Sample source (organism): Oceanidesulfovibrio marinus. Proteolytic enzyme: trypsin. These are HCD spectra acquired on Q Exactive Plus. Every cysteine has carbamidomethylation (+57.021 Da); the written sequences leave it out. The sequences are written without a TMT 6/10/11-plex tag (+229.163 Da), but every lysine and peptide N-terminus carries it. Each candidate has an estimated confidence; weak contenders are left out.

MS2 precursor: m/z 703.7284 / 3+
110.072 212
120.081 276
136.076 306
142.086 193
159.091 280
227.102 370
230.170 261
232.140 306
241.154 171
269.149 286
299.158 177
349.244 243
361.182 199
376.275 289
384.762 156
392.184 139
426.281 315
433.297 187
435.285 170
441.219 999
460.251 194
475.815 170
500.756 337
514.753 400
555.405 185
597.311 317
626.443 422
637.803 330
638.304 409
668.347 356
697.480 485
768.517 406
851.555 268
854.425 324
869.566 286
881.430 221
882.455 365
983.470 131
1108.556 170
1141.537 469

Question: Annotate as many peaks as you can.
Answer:
110.072 → imm H
159.091 → imm W
230.170 → intact tag
232.140 → y2
299.158 → y5++
361.182 → y3
460.251 → y4
555.405 → b3
597.311 → y5
626.443 → b4
668.347 → y6
697.480 → b5
768.517 → b6
851.555 → b7-H2O
854.425 → y7
869.566 → b7
983.470 → y8
1141.537 → y10

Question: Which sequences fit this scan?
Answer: LVLAAATVGTEWAHVEGR
Chance of being right: 0.99
Alternative assignments: none

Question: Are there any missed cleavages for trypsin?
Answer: No.

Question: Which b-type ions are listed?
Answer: b3, b4, b5, b6 and b7.

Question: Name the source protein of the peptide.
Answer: DUF503 domain-containing protein (DQK91_09730, A0A6P1ZI33), residues 52 to 69.

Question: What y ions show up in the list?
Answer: y2, y3, y4, y5, y6, y7, y8 and y10.